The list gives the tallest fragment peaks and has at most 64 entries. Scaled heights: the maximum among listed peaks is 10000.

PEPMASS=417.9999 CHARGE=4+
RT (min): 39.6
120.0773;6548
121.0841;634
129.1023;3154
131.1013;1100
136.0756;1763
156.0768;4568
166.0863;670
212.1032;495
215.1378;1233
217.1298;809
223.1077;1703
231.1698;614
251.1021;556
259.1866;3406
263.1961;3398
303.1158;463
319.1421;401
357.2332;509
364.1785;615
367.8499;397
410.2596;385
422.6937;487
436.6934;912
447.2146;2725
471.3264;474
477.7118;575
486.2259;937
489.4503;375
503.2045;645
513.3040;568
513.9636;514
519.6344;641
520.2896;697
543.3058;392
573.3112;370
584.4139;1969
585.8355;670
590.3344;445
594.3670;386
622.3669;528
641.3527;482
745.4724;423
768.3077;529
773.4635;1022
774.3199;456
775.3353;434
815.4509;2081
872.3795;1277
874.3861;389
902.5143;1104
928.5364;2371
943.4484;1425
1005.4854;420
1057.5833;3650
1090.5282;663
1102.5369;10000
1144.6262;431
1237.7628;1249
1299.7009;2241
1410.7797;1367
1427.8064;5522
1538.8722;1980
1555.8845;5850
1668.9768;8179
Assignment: LKKEIEILRNLYH
ID confidence: 99%
Modified residues: none
Molecular formula: C77H129N21O20
Calculated monoisotopic mass: 1667.9723 Da
Error: -1.1 ppm
Explained intensity: 43%
Bond coverage: 10 of 12
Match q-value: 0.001
Protein: Tyrosine-protein kinase JAK1 (JAK1, P23458)
Protein positions: 922-934
Taxon: Homo sapiens
Neutral mass: 1667.970 Da
Residues the ladder does not order: L8-N10
Fragment matches:
136.0756,imm Y
156.0768,y(1)
319.1421,y(2)
520.2896,y(8)-H2O++
585.8355,y(9)++
641.3527,y(10)-H2O++
815.4509,y(6)
928.5364,y(7)
1057.5833,y(8)
1237.7628,b(10)
1299.7009,y(10)
1410.7797,y(11)-NH3
1427.8064,y(11)
1538.8722,y(12)-NH3
1555.8845,y(12)
1668.9768,precursor

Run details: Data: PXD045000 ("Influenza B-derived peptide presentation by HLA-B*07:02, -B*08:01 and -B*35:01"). Sample origin: Homo sapiens. The sample: strain: C1R.B*07:02; material: B-lymphoblastoid cells; genotype: transfected with HLA-B*07:02; treatment: uninfected; extract: HLA class I peptides immunopurified with W6/32 antibody; fraction: pool 3. The samples were not digested with a protease. MS/MS acquired on Q Exactive.